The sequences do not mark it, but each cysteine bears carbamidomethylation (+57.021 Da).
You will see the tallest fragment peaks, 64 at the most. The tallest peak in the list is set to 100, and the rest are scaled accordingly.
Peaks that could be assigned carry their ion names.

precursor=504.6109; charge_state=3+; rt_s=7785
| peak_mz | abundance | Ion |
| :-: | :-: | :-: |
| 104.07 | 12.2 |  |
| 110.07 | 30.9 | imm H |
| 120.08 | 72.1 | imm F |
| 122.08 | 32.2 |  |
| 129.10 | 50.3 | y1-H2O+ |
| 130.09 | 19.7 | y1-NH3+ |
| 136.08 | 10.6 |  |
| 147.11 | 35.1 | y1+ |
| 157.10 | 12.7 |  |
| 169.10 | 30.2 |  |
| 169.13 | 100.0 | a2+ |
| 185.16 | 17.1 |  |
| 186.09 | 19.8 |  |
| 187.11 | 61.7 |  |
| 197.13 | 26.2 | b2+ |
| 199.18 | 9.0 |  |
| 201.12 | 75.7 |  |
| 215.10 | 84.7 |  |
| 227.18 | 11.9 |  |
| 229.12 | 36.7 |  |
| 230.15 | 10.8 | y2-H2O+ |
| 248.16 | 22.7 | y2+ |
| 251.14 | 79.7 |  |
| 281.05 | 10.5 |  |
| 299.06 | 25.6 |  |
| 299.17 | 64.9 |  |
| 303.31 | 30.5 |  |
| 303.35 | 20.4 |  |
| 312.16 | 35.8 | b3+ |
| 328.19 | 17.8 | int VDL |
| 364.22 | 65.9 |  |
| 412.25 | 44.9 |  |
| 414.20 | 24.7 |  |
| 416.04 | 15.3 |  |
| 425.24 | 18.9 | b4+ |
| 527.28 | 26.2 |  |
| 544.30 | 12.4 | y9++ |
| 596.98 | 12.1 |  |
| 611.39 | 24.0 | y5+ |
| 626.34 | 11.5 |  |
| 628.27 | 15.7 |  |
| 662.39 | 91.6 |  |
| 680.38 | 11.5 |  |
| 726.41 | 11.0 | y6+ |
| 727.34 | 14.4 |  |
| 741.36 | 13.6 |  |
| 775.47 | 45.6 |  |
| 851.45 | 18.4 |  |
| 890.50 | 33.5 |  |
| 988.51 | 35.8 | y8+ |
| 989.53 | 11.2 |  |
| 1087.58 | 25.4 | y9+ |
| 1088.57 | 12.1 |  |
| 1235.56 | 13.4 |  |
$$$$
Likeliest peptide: PVDLVDFDHLITK
Reliability: 99%
Precursor error: +5.1 ppm | Share of listed intensity explained: 33% | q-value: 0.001 | Measured neutral mass: 1510.811 Da | Specificity: one end was not made by the enzyme

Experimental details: Digestion: trypsin. Tandem mass spectra were obtained by HCD.